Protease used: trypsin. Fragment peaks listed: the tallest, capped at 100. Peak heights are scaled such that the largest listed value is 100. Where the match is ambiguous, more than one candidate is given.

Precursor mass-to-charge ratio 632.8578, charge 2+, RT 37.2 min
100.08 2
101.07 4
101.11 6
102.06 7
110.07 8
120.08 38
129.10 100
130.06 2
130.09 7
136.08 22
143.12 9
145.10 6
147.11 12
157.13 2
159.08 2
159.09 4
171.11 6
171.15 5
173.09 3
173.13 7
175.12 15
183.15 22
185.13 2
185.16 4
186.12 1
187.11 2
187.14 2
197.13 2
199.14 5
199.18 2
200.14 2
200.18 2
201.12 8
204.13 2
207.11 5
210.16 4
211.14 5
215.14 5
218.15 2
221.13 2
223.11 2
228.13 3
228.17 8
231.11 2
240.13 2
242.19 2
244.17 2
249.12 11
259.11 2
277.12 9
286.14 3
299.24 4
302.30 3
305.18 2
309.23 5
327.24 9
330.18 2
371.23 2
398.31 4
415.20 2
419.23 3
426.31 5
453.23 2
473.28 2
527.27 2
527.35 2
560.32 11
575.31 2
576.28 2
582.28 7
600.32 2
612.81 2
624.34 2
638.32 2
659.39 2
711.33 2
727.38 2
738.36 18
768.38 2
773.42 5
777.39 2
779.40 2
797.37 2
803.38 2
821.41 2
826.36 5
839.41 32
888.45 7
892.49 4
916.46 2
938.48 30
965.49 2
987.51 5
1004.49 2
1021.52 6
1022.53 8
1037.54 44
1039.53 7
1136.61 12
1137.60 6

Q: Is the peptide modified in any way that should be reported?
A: No modification to report.

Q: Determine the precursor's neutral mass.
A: Using (m/z − 1.00728) × 2, the mass is 1263.701 Da.

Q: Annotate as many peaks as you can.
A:
175.12 y1 +R
453.23 y3 +MF
738.36 y6 +GVE
839.41 y7 +T
938.48 y8 +V
1037.54 y9 +V
1136.61 y10 +V
228.17 b2 +KV
327.24 b3 +V
426.31 b4 +V
527.35 b5 +T
210.16 b2-H2O
211.14 b2-NH3
309.23 b3-H2O
101.11 a1
200.18 a2
299.24 a3
398.31 a4
624.34 p-NH3^2
286.14 int. GVE
102.06 imm(E)
120.08 imm(F)

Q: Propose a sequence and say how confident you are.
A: KVVVTGVEMFR (prob. 99%)

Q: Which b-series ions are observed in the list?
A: b2, b3, b4 and b5.

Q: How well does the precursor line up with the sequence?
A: The calculated m/z equals 632.8577; accordingly, the error equals +0.1 ppm.

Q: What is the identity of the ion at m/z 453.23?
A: The m/z 453.23 peak is y3, meaning the last 3 residues (MFR), charge 1+.

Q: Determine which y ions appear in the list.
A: y1, y3, y6, y7, y8, y9 and y10.